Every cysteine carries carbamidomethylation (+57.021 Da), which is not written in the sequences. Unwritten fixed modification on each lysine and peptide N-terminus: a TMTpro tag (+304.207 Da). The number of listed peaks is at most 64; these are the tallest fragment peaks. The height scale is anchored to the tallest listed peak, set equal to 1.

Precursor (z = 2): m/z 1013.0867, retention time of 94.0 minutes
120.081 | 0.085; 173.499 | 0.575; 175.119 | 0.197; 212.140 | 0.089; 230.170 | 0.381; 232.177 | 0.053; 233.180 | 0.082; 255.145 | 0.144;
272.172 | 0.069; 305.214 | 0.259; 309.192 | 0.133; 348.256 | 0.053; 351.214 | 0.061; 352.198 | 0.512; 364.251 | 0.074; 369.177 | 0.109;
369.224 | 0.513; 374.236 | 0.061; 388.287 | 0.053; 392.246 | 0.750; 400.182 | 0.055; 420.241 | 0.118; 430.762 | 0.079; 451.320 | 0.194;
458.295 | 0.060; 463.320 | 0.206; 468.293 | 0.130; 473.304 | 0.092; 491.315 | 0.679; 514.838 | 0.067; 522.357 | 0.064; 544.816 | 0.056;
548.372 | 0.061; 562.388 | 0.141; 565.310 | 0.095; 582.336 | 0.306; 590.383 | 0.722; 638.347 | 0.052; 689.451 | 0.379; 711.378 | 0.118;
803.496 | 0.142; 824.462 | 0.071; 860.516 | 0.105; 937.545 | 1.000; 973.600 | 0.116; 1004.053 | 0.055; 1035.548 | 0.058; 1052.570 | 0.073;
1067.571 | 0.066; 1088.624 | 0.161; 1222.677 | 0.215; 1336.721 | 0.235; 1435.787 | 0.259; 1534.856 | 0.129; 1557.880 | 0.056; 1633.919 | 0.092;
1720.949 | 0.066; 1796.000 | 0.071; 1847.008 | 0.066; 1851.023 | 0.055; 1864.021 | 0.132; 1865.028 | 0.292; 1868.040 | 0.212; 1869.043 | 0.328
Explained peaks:
175.119  y1 +R
272.172  y2 +P
369.224  y3 +P
468.293  y4 +V
582.336  y5 +N
711.378  y6 +E
824.462  y7 +L
937.545  y8 +L
1052.570  y9 +D
1222.677  y11 +GI
1336.721  y12 +N
1435.787  y13 +V
1534.856  y14 +V
1633.919  y15 +V
392.246  b1 +S
491.315  b2 +V
590.383  b3 +V
689.451  b4 +V
803.496  b5 +N
860.516  b6 +G
973.600  b7 +I
1088.624  b8 +D
1557.880  b12
255.145  y2-NH3
351.214  y3-H2O
352.198  y3-NH3
565.310  y5-NH3
1035.548  y9-NH3
473.304  b2-H2O
364.251  a1
463.320  a2
562.388  a3
400.182  int. NGID
305.214  cleaved tag
First choice: SVVVNGIDLLENVPPR (99%)
Modifications: only the fixed ones
Formula: C84[13C]7H154N22[15N]2O27
Calculated monoisotopic mass: 2024.1591 Da
Explained intensity: 69%
Protein match: Coronin (Coro2b, F1LMV9)
Position in protein: 418-433
Observed mass: 2024.159 Da
Order not fixed by the main ion series: none

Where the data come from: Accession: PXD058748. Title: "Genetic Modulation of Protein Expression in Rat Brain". The biological material was derived from Rattus norvegicus. Sample details: material: whole brain. Proteolytic enzyme: trypsin. Spectra were recorded on Orbitrap Fusion using HCD fragmentation.